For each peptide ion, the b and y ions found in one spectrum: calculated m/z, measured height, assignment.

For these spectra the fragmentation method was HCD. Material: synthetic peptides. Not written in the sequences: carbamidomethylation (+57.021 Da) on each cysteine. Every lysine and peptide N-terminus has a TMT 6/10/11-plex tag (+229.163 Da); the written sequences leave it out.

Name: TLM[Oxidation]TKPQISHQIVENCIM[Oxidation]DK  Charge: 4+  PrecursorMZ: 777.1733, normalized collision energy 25
376.215 17 y4^2
376.276 33 y1
456.230 17 y5^2
491.303 42 y2
513.252 17 y6^2
580.667 100 b11^3
618.362 92 b12^3
627.307 8 y8^2
638.338 100 y3
651.385 67 b13^3
694.399 75 b14^3
732.413 58 b15^3
737.939 8 b9^2
751.422 42 y4
785.757 100 b16^3
806.468 25 b10^2
823.452 58 b17^3
870.498 17 b11^2
872.464 33 b18^3
910.806 17 b19^3
911.453 42 y5
927.040 25 b12^2
976.574 33 b13^2
1025.496 42 y6
1041.095 25 b14^2
1098.117 25 b15^2
1154.538 42 y7
1178.132 17 b16^2
1253.607 17 y8
1366.691 8 y9

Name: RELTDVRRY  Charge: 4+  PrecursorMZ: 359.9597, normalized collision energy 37
182.081 2 y1
193.639 9 b1^2
247.645 2 y3^2
258.161 14 b2^2
297.180 100 y4^2
314.703 5 b3^2
338.182 9 y2
354.693 2 y5^2
365.226 7 b4^2
386.271 1 b1
405.217 3 y6^2
422.740 38 b5^2
461.759 2 y7^2
472.274 1 b6^2
515.314 2 b2
526.280 2 y8^2
628.398 1 b3
729.446 2 b4

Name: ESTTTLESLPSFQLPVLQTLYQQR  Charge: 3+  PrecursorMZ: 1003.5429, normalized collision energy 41
175.119 33 y1
303.178 14 y2
359.213 27 b1
431.236 19 y3
446.245 17 b2
547.292 25 b3
594.299 27 y4
648.340 50 b4
707.383 17 y5
749.388 99 b5
808.431 29 y6
862.472 58 b6
936.490 29 y7
991.515 74 b7
1049.574 25 y8
1078.547 67 b8
1148.642 9 y9
1191.631 21 b9
1245.695 100 y10
1358.779 15 y11
1486.838 4 y12

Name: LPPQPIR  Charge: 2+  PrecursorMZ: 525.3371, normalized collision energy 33
175.119 29 y1
305.687 2 y5^2
343.254 79 b1
354.214 15 y6^2
385.256 4 y3
440.307 4 b2
610.367 6 y5
665.418 25 b4
707.420 100 y6
875.555 7 b6

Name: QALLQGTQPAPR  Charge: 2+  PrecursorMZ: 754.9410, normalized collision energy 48
175.119 25 y1
272.172 26 y2
343.209 5 y3
358.229 100 b1
429.266 95 b2
440.262 27 y4
542.350 78 b3
568.320 4 y5
655.434 29 b4
669.368 2 y6
726.389 5 y7
783.493 12 b5
840.514 8 b6
854.448 2 y8
941.562 2 b7
967.532 3 y9
1069.620 1 b8
1080.616 1 y10
1151.653 2 y11

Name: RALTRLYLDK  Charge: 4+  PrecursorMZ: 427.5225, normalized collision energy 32
193.639 10 b1^2
276.519 10 b5^3
376.276 70 y1
406.262 20 b8^3
444.605 60 b9^3
491.303 100 y2
569.345 10 y7^2
604.387 30 y3
625.887 10 y8^2
661.406 10 y9^2
666.404 20 b9^2

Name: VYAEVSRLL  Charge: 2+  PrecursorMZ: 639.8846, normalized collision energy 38
132.102 7 y1
245.186 19 y2
329.239 88 b1
401.287 6 y3
488.319 8 y4
492.302 33 b2
517.795 81 b7^2
563.339 34 b3
574.337 13 b8^2
587.388 37 y5
692.382 100 b4
716.430 9 y6
787.467 25 y7
791.450 43 b5
878.482 17 b6
950.531 63 y8

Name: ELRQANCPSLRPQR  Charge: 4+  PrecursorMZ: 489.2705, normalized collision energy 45
175.119 100 y1
200.619 6 y3^2
278.669 3 y4^2
285.172 3 y7^3
303.178 11 y2
314.703 26 b3^2
335.211 7 y5^2
359.213 82 b1
378.727 25 y6^2
400.230 92 y3
414.250 20 b5^2
427.254 30 y7^2
471.272 89 b6^2
472.297 35 b2
507.269 14 y8^2
532.623 5 y13^3
551.287 26 b7^2
564.291 14 y9^2
593.988 2 b13^3
599.814 18 b8^2
628.398 16 b3
643.330 10 b9^2
663.838 9 y11^2
699.872 1 b10^2
756.448 4 y6
827.494 3 b5
853.500 3 y7
941.537 5 b6
1013.531 2 y8
1127.574 1 y9

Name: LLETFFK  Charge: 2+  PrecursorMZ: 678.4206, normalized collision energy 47
343.254 100 b1
376.276 45 y1
456.338 42 b2
523.344 32 y2
585.381 46 b3
670.413 17 y3
686.429 27 b4
771.460 12 y4
833.497 8 b5
900.503 7 y5
980.565 2 b6
1013.587 5 y6

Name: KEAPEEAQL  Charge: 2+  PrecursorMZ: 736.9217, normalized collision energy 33
132.102 1 y1
260.160 9 y2
331.198 2 y3
442.784 3 b4^2
507.305 21 b5^2
571.827 62 b6^2
587.428 4 b1
607.345 65 b7^2
671.374 100 b8^2
686.336 6 y6
716.471 9 b2
757.373 2 y7
787.508 13 b3
1013.603 3 b5
1142.646 7 b6
1213.683 10 b7

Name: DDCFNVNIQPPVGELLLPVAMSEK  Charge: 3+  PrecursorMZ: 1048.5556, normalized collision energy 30
376.276 8 y1
460.224 2 b2
495.778 13 y7^2
505.318 4 y2
552.320 4 y8^2
592.350 11 y3
620.255 3 b3
723.391 8 y4
767.323 4 b4
794.428 10 y5
881.366 11 b5
893.496 3 y6
905.023 76 y15^2
980.435 17 b6
990.549 100 y7
1094.477 16 b7
1103.633 20 y8
1207.562 23 b8
1216.717 9 y9
1329.801 3 y10
1335.620 84 b9
1458.844 2 y11
1515.865 4 y12
1809.039 5 y15

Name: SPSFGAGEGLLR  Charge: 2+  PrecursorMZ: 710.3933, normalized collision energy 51
175.119 100 y1
288.203 14 y2
317.202 51 b1
401.287 2 y3
458.309 23 y4
501.287 30 b3
644.373 4 y6
648.355 10 b4
705.377 36 b5
715.410 3 y7
772.431 5 y8
776.414 11 b6
833.435 12 b7
919.500 2 y9
962.478 7 b8
1006.532 3 y10
1019.500 3 b9
1103.584 2 y11

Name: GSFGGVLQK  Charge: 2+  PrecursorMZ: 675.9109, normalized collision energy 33
287.192 29 b1
374.224 46 b2
376.276 100 y1
504.334 58 y2
521.292 42 b3
578.314 25 b4
617.418 71 y3
635.335 29 b5
716.487 12 y4
734.403 75 b6
773.508 25 y5
830.530 42 y6
847.488 54 b7
975.546 42 b8
977.598 29 y7
1064.630 21 y8